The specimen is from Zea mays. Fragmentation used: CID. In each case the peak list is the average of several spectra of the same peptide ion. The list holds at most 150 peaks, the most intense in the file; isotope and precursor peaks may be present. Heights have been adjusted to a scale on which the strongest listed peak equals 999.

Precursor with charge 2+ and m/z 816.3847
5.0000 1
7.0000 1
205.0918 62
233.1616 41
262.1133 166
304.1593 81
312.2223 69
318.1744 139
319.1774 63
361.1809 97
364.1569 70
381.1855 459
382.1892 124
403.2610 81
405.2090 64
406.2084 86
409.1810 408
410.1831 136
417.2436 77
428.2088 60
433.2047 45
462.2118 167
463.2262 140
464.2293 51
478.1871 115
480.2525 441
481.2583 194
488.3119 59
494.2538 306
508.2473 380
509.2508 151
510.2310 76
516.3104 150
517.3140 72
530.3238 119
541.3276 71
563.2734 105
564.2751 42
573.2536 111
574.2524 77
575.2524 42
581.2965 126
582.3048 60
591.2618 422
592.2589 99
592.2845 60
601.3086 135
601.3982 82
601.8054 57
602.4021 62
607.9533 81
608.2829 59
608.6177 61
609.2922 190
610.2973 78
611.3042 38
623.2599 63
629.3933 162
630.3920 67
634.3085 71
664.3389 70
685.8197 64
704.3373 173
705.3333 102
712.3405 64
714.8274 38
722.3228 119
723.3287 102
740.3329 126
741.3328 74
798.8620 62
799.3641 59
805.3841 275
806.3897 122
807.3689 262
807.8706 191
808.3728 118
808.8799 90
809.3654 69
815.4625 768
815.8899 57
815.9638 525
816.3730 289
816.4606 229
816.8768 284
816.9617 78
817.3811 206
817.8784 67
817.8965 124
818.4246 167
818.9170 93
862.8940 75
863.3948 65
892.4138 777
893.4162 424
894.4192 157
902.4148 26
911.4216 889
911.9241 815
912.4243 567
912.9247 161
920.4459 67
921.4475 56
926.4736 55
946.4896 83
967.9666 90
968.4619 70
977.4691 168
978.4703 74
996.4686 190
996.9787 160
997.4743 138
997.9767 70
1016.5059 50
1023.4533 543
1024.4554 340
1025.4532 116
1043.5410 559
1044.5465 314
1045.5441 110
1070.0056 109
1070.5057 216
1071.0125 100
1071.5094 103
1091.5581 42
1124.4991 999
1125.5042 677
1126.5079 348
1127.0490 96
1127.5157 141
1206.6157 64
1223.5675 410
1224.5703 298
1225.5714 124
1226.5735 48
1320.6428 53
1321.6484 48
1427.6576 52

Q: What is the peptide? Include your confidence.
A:
  GFGFVTMSTIEEADK 99%

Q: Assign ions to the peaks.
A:
m/z 462.21: y4
m/z 704.34: y6 +IE
m/z 805.38: y7 +T
m/z 892.41: y8 +S
m/z 1023.45: y9 +M
m/z 1124.50: y10 +T
m/z 1223.57: y11 +V
m/z 685.82: y12^2 +F
m/z 1427.66: y13 +G
m/z 205.09: b2 +GF
m/z 262.11: b3 +G
m/z 409.18: b4 +F
m/z 508.25: b5 +V
m/z 609.29: b6 +T
m/z 740.33: b7 +M
m/z 722.32: b7-18
m/z 381.19: a4
m/z 480.25: a5
m/z 581.30: a6
m/z 712.34: a7
m/z 807.37: p-18^2
m/z 816.37: p^2
m/z 304.16: int GFV
m/z 405.21: int GFVT
m/z 433.20: int MSTI
m/z 382.19: a4 13C
m/z 410.18: b4 13C
m/z 481.26: a5 13C
m/z 509.25: b5 13C
m/z 582.30: a6 13C
m/z 610.30: b6 13C
m/z 611.30: b6 13C2
m/z 705.33: y6 13C
m/z 723.33: b7-18 13C
m/z 741.33: b7 13C
m/z 806.39: y7 13C
m/z 807.87: p-18^2 13C
m/z 808.37: p-18^2 13C2
m/z 808.88: p-18^2 13C3
m/z 816.88: p^2 13C
m/z 817.38: p^2 13C2
m/z 817.88: p^2 13C3
m/z 817.90: p^2 13C3
m/z 893.42: y8 13C
m/z 894.42: y8 13C2
m/z 1024.46: y9 13C
m/z 1025.45: y9 13C2
m/z 1125.50: y10 13C
m/z 1126.51: y10 13C2
m/z 1127.52: y10 13C3
m/z 1224.57: y11 13C
m/z 1225.57: y11 13C2
m/z 1226.57: y11 13C3

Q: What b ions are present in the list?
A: b2, b3, b4, b5, b6 and b7.

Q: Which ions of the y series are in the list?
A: y4, y6, y7, y8, y9, y10, y11, y12 and y13.